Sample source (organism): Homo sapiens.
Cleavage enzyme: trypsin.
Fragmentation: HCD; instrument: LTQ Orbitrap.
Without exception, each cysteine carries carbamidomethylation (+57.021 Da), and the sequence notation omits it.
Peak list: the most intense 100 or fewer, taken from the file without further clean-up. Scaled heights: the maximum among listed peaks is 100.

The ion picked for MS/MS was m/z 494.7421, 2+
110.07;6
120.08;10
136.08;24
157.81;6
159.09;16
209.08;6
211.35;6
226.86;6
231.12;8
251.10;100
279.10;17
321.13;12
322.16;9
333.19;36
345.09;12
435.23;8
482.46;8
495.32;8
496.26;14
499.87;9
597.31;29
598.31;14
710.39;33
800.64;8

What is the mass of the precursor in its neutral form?
987.470 Da, found by subtracting 1.00728 from the m/z and multiplying the difference by 2.

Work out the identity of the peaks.
136.08: imm(Y) | 159.09: imm(W) | 251.10: a2+ | 279.10: b2+ | 333.19: y2+ | 597.31: y4+ | 598.31: y4+ 13C | 710.39: y5+

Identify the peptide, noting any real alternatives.
DYITYWK
How sure: high

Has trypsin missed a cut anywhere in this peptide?
Count: 0.

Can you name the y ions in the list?
y2, y4 and y5.